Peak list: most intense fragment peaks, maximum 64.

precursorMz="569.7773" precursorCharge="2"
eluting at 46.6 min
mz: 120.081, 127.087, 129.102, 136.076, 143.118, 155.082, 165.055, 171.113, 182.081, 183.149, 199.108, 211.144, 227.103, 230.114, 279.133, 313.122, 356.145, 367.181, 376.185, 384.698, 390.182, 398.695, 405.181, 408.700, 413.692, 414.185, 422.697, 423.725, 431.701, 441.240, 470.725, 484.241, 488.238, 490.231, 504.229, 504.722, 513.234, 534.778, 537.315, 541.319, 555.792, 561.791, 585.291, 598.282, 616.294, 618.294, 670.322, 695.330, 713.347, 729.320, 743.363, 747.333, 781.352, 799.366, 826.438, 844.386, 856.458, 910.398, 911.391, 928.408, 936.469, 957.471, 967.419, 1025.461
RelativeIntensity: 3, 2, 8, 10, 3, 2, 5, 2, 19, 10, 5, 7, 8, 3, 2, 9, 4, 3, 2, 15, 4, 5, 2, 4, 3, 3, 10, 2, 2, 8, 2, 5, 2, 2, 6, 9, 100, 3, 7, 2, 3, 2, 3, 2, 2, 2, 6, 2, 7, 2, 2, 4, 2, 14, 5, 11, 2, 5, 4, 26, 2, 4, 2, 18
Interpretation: LPEEKTQMY
How sure: 0.99
Modifications: none | Chemical formula: C50H79N11O17S | Calculated monoisotopic mass: 1137.5376 Da | Precursor error: +2.1 ppm | Order taken from the database: K5-Q7
Identified fragments: 513.23 [y_8++], 928.41 [y_7], 182.08 [y_1], 1025.46 [y_8], 799.37 [y_6], 136.08 [immonium Y], 183.15 [a_2], 313.12 [y_2], 504.72 [y_8-NH3++], 227.10 [PE internal], 713.35 [PEEKTQ internal], 211.14 [b_2], 504.23 [y_8-H2O++], 670.32 [y_5], 199.11 [PE-CO internal], 910.40 [y_7-H2O], 484.24 [PEEK internal], 826.44 [b_7], 957.47 [b_8], 356.15 [PEE internal], 585.29 [PEEKT internal], 230.11 [TQ internal], 781.35 [y_6-H2O], 488.24 [EEKT internal], 470.73 [b_8-NH3++]

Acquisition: Sample source (organism): Homo sapiens. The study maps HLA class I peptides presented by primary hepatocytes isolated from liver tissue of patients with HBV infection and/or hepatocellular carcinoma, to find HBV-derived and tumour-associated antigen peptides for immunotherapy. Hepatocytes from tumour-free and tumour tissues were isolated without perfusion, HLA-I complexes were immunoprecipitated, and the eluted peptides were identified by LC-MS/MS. Which protease was used? None; the peptides were measured undigested. These are HCD spectra acquired on Orbitrap Fusion Lumos.